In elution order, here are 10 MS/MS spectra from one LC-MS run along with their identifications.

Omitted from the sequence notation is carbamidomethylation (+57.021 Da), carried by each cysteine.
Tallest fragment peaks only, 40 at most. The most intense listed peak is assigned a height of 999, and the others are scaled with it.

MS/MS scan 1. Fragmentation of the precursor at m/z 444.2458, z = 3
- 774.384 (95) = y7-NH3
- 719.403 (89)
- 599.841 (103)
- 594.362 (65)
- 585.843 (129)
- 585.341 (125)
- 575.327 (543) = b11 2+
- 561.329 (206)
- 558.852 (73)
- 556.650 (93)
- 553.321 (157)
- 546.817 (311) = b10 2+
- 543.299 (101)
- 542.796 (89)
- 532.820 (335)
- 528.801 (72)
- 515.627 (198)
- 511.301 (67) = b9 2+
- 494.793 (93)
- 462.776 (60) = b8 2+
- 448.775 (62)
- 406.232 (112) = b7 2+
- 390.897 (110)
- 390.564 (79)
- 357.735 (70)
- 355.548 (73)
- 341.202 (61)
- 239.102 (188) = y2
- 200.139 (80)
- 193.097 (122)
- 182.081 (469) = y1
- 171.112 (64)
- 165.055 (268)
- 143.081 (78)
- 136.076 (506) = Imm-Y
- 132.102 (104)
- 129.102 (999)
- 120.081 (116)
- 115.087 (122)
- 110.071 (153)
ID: RTKGPDRLPAGY (90%)

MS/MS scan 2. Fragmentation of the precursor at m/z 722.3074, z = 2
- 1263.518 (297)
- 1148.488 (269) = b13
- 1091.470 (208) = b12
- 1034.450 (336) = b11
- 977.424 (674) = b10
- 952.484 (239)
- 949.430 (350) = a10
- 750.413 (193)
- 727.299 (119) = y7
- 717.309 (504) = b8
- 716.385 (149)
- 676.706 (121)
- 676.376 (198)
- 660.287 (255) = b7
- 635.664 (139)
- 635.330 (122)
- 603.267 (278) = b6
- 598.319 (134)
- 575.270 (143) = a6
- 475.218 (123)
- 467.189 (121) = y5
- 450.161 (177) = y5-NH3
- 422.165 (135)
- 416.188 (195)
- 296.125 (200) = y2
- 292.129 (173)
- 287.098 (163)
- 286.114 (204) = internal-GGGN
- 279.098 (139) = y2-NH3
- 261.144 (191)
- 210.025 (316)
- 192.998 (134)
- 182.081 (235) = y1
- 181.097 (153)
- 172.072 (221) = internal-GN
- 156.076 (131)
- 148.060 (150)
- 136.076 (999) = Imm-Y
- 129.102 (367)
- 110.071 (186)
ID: GGSRNMGGPYGGGNY (99%)

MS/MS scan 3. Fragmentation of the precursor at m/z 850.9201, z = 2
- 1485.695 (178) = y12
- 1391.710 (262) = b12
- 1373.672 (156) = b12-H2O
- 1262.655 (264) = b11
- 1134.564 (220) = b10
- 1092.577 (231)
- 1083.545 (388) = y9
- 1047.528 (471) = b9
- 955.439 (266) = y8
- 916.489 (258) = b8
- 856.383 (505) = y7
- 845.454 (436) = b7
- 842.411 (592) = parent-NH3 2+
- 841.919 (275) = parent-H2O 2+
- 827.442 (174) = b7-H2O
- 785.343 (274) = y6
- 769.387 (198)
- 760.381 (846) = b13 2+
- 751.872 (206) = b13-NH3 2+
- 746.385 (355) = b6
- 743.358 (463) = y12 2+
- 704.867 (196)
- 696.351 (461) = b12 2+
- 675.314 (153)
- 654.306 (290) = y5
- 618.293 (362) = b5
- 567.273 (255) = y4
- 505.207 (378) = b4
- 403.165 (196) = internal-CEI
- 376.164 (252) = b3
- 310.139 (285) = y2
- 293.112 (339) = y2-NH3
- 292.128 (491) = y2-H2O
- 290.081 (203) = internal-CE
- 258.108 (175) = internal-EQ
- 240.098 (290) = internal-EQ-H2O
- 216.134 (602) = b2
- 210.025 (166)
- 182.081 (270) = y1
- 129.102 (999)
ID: SKCEIKVAMSKEQY (99%)

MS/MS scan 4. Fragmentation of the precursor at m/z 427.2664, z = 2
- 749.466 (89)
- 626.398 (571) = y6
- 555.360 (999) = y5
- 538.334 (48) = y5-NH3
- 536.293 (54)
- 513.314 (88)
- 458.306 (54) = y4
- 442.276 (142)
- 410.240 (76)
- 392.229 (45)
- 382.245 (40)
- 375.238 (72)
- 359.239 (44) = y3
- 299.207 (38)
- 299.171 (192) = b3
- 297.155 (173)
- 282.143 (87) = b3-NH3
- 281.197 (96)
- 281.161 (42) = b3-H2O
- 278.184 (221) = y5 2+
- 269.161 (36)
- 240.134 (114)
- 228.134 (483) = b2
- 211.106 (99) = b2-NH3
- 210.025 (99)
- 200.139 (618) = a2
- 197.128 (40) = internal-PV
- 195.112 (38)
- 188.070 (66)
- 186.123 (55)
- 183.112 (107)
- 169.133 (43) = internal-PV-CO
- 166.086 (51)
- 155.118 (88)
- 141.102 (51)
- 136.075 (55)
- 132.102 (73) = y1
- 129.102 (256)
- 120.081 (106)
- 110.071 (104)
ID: NLAPVARL (99%)

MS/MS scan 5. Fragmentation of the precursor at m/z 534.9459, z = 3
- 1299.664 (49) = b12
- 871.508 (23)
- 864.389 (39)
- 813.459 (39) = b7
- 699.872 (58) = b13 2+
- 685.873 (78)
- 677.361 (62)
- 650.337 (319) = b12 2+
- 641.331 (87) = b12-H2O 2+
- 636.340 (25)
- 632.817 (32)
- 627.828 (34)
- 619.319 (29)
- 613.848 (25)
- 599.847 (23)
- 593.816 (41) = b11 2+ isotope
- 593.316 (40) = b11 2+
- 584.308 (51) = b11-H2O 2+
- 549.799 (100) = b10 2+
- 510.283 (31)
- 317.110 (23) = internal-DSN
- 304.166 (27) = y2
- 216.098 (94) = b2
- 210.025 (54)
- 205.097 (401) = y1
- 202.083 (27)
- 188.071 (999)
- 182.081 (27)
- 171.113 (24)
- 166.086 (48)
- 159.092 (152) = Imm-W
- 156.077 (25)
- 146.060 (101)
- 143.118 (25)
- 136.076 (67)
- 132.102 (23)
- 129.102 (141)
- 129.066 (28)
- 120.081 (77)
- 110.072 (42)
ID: TNAKRIEGLDSNVW (90%)

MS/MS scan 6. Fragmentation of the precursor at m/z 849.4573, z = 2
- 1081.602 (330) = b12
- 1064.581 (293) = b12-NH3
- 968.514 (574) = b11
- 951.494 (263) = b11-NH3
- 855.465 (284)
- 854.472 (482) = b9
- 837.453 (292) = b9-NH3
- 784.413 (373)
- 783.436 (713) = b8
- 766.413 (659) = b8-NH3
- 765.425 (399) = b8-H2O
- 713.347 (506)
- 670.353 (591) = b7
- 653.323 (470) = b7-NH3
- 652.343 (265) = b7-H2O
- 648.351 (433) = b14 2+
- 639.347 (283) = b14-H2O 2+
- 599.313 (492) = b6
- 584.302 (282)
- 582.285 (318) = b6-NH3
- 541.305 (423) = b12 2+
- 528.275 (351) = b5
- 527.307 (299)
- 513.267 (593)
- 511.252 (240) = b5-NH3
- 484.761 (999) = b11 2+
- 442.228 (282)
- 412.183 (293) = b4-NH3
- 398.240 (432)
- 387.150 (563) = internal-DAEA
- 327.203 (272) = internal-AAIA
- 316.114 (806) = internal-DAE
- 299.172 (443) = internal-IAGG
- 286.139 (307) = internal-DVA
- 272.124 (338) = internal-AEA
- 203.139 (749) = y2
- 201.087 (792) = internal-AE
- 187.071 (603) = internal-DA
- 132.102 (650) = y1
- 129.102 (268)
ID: QGKDVAAIAGGLVDAEAL (99%)

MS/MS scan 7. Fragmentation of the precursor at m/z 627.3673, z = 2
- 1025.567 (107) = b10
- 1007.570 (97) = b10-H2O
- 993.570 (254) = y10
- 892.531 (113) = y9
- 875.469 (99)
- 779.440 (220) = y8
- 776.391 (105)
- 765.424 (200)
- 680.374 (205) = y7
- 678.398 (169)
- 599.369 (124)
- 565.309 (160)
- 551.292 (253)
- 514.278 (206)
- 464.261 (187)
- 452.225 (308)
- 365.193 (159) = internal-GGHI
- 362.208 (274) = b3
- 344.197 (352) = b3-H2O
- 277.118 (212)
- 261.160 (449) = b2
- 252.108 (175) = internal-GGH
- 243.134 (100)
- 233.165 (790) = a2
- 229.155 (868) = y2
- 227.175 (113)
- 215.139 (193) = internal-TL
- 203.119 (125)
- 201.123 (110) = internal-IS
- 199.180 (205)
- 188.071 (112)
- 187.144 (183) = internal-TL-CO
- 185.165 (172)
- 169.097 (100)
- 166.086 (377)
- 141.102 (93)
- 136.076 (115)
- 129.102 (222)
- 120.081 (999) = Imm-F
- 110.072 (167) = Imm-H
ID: IFTLVGGHISPL (90%)

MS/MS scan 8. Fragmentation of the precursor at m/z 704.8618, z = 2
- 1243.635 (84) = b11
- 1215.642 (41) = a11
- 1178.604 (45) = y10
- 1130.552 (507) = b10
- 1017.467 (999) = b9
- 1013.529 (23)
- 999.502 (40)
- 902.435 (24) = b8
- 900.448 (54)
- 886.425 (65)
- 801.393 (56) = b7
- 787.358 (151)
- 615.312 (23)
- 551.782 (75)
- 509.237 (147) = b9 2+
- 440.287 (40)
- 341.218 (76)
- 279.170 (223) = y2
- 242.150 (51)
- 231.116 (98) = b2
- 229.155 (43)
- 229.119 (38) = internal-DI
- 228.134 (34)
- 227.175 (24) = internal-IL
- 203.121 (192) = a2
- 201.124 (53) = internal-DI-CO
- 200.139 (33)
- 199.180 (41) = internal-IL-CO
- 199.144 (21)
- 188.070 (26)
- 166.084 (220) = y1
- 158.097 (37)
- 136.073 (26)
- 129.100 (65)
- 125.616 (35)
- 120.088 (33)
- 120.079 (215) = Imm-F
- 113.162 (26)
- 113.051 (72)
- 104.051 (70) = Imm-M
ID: MVGDRLETDILF (99%)

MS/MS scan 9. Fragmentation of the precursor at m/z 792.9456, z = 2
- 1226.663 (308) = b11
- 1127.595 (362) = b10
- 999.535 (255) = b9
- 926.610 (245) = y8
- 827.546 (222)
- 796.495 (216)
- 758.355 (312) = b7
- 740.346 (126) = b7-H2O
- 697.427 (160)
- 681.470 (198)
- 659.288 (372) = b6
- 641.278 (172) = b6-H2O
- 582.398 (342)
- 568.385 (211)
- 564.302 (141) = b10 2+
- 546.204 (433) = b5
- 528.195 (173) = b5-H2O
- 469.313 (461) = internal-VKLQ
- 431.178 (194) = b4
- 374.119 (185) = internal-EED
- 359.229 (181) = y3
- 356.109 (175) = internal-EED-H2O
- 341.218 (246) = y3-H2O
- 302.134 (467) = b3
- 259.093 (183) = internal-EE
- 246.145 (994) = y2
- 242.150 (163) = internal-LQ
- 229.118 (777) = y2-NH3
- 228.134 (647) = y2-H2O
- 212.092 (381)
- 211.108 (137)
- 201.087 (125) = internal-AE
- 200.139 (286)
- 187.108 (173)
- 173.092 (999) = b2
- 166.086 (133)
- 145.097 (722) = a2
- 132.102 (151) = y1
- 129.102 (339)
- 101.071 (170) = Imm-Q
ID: TAEEDIVKLQVINL (99%)

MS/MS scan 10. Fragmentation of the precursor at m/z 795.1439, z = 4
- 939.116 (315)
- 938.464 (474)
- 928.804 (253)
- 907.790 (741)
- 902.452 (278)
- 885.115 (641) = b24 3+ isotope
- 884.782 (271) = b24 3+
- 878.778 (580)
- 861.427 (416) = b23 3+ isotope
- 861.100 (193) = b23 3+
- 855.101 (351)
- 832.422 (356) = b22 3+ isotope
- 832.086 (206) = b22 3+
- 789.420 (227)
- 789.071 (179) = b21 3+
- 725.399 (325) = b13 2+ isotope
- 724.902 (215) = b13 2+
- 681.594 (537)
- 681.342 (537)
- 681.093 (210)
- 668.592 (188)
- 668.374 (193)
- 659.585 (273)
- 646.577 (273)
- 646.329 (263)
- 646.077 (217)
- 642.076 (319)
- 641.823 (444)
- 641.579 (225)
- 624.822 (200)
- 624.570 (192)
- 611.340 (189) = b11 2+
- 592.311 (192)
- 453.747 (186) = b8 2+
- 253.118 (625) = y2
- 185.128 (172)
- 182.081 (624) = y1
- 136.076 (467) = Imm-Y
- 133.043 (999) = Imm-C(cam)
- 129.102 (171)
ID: SRNSKPVHTTILNPHIHLM[Oxidation]GDESACIAY (90%)

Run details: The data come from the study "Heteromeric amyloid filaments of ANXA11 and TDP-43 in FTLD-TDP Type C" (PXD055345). Origin (species): Homo sapiens. Sample details: material: prefrontal cortex, sarkosyl-insoluble filament extract; clinical group: FTLD-TDP type C; extract: sarkosyl-insoluble, chymotrypsin digest; fraction: 3. Digestion: chymotrypsin. The peptide ions were fragmented by HCD; the mass spectrometer was Q Exactive Plus.